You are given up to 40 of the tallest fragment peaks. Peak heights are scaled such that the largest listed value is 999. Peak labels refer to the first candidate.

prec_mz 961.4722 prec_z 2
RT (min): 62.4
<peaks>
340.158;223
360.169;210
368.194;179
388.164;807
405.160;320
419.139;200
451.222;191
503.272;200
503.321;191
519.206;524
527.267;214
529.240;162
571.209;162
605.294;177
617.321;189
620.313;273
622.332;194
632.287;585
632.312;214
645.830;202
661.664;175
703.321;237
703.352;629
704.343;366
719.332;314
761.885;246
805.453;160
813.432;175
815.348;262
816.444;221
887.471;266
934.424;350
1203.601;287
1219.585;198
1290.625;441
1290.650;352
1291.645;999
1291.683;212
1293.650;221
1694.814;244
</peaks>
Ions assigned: 360.17 a3+, 388.16 b3+, 503.27 y4+, 519.21 b4+, 632.29 b5+, 632.31 y5+, 645.83 y12++, 703.35 y6+, 719.33 b6+, 815.35 b7-H2O+, 816.44 y7+, 887.47 y8+, 934.42 b8+, 1203.60 y11+, 1219.59 b11+, 1290.63 b12+, 1290.65 y12+, 1694.81 y15+
Proposed sequence: (+57.02)-AVC(+57.02)MLSNTTAIAEAWAR (likely, 75%)
Precursor neutral mass: 1920.930 Da

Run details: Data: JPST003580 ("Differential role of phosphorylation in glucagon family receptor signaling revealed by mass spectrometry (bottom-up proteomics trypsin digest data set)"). Sample source (organism): Homo sapiens. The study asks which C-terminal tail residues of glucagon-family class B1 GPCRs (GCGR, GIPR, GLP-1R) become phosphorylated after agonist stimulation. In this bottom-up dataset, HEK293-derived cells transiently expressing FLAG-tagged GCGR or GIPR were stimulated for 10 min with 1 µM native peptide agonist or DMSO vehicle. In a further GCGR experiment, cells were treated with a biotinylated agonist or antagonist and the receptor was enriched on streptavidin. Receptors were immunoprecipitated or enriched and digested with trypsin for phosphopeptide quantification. The sample: strain: FreeStyle 293-F; material: cells; treatment: vehicle (DMSO); time: 10 min. Cleavage enzyme: trypsin.